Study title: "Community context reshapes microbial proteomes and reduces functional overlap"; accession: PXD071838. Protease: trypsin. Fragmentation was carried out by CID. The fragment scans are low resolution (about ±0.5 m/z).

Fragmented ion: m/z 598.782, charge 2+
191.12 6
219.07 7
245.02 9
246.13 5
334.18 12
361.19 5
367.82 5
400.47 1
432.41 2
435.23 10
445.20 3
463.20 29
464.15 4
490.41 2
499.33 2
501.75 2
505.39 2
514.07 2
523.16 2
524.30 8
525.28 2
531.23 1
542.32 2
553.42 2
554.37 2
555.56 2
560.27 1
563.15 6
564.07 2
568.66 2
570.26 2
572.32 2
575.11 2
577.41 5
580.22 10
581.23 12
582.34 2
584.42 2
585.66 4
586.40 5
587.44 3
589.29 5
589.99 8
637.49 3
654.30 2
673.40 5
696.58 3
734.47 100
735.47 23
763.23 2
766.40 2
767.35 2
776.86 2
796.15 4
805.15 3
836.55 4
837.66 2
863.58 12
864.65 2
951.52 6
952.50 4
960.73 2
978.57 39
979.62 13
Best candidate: AFDEPIYDAR
Est. probability: 99%
Modified residues: none; Calculated monoisotopic mass: 1195.5510 Da; Share of listed intensity explained: 73%; Bonds covered: 7 of 9; Organism: Butyrivibrio fibrisolvens; Measured neutral mass: 1195.549 Da; Residues whose order the peaks leave open: A1-F2, A9-R10
Fragment matches:
  361.19 y3 +DAR
  524.30 y4 +Y
  637.49 y5 +I
  734.47 y6 +P
  367.82 y6^2
  863.58 y7 +E
  432.41 y7^2
  978.57 y8 +D
  219.07 b2 +AF
  334.18 b3 +D
  463.20 b4 +E
  560.27 b5 +P
  673.40 b6 +I
  836.55 b7 +Y
  951.52 b8 +D
  445.20 b4-18
  191.12 a2
  435.23 a4
  589.99 p-18^2
  464.15 b4 iso1
  525.28 y4 iso1
  735.47 y6 iso1
  837.66 b7 iso1
  864.65 y7 iso1
  952.50 b8 iso1
  979.62 y8 iso1